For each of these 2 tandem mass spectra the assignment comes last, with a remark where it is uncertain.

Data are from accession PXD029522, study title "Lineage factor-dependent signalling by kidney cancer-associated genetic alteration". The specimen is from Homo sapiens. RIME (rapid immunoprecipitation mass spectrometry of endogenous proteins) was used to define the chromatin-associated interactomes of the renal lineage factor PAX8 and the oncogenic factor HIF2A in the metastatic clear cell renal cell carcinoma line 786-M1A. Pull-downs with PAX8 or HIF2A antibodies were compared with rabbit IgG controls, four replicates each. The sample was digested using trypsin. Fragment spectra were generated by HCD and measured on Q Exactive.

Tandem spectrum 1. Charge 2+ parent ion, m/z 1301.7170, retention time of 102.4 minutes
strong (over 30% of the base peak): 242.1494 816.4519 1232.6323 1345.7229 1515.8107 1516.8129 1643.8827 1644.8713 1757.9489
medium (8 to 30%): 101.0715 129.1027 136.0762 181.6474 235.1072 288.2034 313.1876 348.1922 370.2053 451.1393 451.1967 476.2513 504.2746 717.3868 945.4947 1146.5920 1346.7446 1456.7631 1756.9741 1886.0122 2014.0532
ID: YALQLQQIQ(deam)GLISSIEAQLSELR [60%]; else YALQLQQ(deam)IQGLISSIEAQLSELR [20%]; else YALQLQQIQGLISSIEAQLSELR picked at isotope +1 [5%]
Protein: Keratin, type I cytoskeletal 13 (KRT13, P13646); Precursor neutral mass: 2601.419 Da
Fragment assignments (first sequence):
| m/z | ion |
|---|---|
| 288.2034 | y2 |
| 504.2746 | y4 |
| 816.4519 | y7 |
| 945.4947 | y8 |
| 1232.6323 | y11 |
| 1345.7229 | y12 |
| 1515.8107 | y14 |
| 1644.8713 | y15 |
| 1757.9489 | y16 |
| 1886.0122 | y17 |
| 2014.0532 | y18 |
| 235.1072 | b2 |
| 348.1922 | b3 |
| 476.2513 | b4 |
| 717.3868 | b6 |
| 242.1494 | internal LQ |
| 313.1876 | internal ALQ |
| 370.2053 | internal QLQ |
| 101.0715 | imm Q |
| 136.0762 | imm Y |
| 1516.8129 | y14 13C |

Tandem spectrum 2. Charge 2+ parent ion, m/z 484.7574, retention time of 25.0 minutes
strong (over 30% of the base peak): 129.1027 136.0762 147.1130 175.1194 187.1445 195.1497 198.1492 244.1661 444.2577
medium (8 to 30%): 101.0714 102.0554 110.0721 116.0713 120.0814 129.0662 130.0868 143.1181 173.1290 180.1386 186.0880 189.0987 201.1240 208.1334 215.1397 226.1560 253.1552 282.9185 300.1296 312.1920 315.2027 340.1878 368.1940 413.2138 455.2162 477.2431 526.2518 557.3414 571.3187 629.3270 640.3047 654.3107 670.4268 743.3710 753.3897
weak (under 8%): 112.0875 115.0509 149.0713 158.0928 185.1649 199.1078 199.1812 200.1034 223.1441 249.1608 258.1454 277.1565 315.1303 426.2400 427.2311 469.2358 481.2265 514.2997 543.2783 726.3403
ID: Q(deam)PEVQAAPK [85%]
Theoretical neutral mass: 967.4975 Da; Protein: Coiled-coil domain-containing protein 137 (CCDC137, Q6PK04); Precursor neutral mass: 967.500 Da; Residues whose order the peaks leave open: Q1-V4, Q5-A6
Fragment assignments:
| m/z | ion |
|---|---|
| 147.1130 | y1 |
| 244.1661 | y2 |
| 315.2027 | y3 |
| 514.2997 | y5 |
| 455.2162 | b4 |
| 654.3107 | b6 |
| 129.1027 | y1-H2O |
| 130.0868 | y1-NH3 |
| 226.1560 | y2-H2O |
| 102.0554 | a1 |
| 199.1078 | a2 |
| 101.0714 | imm Q |